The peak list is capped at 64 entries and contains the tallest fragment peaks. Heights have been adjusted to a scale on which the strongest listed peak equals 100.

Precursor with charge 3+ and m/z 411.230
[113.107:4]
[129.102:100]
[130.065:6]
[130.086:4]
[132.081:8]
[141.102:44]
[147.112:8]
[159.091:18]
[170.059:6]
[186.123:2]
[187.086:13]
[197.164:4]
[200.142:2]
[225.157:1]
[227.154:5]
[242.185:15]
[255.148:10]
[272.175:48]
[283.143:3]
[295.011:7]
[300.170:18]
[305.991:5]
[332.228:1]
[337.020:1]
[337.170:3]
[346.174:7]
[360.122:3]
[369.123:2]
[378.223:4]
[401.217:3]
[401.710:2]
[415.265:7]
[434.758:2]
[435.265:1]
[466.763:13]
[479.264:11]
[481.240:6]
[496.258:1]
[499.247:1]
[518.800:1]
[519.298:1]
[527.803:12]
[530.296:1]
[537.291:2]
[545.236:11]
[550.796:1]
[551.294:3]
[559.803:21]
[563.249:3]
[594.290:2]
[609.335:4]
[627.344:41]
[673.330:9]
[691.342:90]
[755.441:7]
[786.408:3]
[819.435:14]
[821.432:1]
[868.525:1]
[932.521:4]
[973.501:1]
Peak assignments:
147.112 y_1 +K
332.228 y_3 +GK
479.264 y_4 +M[Oxidation]
594.290 y_5 +D
691.342 y_6 +P
346.174 y_6++
819.435 y_7 +K
932.521 y_8 +L
466.763 y_8++
559.803 y_9++ +W
300.170 b_2 +LW
129.102 y_1-H2O
130.086 y_1-NH3
415.265 y_4-CH4SO
530.296 y_5-CH4SO
627.344 y_6-CH4SO
673.330 y_6-H2O
337.170 y_6-H2O++
755.441 y_7-CH4SO
401.217 y_7-H2O++
401.710 y_7-NH3++
868.525 y_8-CH4SO
527.803 y_9-CH4SO++
550.796 y_9-H2O++
551.294 y_9-NH3++
272.175 a_2
186.123 GK internal
242.185 LK internal
360.122 PDM[Oxidation] internal
545.236 PDM[Oxidation]GK internal
159.091 imm. W
Best match: LWLKPDM[Oxidation]GKK, 90%
Modified residues: oxidation on M7
Molecular formula: C57H94N14O14S
Explained intensity: 76%
From protein: Rabphilin-3A (RPH3A, Q9Y2J0)
Location: 592-601
Observed mass: 1230.668 Da
Order not shown by the fragments: G8-K9

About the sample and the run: Origin (species): Homo sapiens. Protease used: trypsin. For these spectra the fragmentation method was HCD.